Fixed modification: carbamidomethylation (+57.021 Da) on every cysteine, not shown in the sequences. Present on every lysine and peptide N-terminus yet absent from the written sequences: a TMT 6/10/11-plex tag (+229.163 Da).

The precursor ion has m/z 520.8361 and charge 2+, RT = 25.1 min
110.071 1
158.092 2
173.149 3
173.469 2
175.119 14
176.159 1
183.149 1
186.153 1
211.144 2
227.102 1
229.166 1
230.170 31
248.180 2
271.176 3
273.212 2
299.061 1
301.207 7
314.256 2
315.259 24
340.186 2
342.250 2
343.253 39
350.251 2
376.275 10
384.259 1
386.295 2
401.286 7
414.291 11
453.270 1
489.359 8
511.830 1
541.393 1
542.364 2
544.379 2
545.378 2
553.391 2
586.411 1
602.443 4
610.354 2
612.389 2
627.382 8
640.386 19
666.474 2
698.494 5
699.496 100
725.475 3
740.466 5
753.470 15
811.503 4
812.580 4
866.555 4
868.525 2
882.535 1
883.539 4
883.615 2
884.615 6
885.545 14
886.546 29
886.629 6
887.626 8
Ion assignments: 175.119 y1, 401.286 y3, 627.382 y5, 740.466 y6, 301.207 b1, 414.291 b2, 640.386 b4, 753.470 b5, 866.555 b6, 158.092 y1-NH3, 271.176 y2-NH3, 384.259 y3-NH3, 610.354 y5-NH3, 273.212 a1, 386.295 a2, 612.389 a4, 725.475 a5, 511.830 precursor-H2O++, 340.186 internal-LPE, 453.270 internal-LPEL, 230.170 tag ion
Proposed peptide: ALPELLR
Certainty: 80%
Also possible: AIPELLR (prob. 20%)
Leucine and isoleucine cannot be told apart here.
Neutral mass: 1039.658 Da

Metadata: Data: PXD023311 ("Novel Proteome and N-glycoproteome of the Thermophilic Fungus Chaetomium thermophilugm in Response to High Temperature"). In terms of species, the sample is from Thermochaetoides thermophila. Recorded for this sample: strain: CGMCC 3.17990; material: mycelium; medium: CCM medium; time: 3 days growth; temperature: 30, 50 and 55 °C mixed in one TMT set; fraction: 15. Peptides were produced with trypsin as the protease. The measurements used Q Exactive Plus as the mass spectrometer and HCD for fragmentation.